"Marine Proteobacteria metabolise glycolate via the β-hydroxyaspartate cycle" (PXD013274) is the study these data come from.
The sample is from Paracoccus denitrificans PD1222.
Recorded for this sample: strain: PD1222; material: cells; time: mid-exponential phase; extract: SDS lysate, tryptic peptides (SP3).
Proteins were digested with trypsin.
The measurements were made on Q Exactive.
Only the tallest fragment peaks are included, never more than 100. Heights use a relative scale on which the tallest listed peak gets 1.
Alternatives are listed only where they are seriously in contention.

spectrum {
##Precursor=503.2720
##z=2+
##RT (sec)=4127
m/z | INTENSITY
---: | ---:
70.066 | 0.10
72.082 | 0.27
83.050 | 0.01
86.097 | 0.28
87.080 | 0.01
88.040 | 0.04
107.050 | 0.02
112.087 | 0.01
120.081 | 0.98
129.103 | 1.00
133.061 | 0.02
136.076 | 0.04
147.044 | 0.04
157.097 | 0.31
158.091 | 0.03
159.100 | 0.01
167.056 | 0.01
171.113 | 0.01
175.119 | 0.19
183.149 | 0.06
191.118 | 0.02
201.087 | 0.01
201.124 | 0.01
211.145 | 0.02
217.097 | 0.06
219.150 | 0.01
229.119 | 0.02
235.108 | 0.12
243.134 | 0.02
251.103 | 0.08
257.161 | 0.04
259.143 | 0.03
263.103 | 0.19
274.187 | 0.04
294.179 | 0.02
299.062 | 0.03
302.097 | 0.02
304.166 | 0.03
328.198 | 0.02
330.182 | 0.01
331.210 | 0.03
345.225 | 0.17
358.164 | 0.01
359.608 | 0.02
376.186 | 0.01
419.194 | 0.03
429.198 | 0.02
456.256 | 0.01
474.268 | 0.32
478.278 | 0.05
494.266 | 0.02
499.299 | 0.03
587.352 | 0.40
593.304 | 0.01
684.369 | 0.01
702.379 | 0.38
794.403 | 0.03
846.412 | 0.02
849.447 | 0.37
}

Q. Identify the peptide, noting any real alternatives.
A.
1) GVFDIEAVR - near certain, 99%

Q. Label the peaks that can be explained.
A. 72.082: imm V | 86.097: imm L/I | 88.040: imm D | 112.087: imm R-NH3 | 120.081: imm F | 129.103: a2 | 157.097: b2 | 158.091: y1-NH3 | 171.113: internal AV | 175.119: y1 | 201.087: internal EA | 201.124: internal DI-CO | 229.119: internal DI | 235.108: internal FD-CO | 243.134: internal IE | 257.161: y2-NH3 | 263.103: internal FD | 274.187: y2 | 294.179: y5 2+ | 304.166: b3 | 328.198: y3-NH3 | 345.225: y3 | 358.164: internal DIE | 376.186: internal FDI | 419.194: b4 | 429.198: internal DIEA | 456.256: y4-H2O | 474.268: y4 | 494.266: precursor-H2O 2+ | 587.352: y5 | 684.369: y6-H2O | 702.379: y6 | 849.447: y7

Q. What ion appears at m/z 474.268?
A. The ion observed at m/z 474.268 is y4. It represents the last 4 residues (EAVR), charge 1+.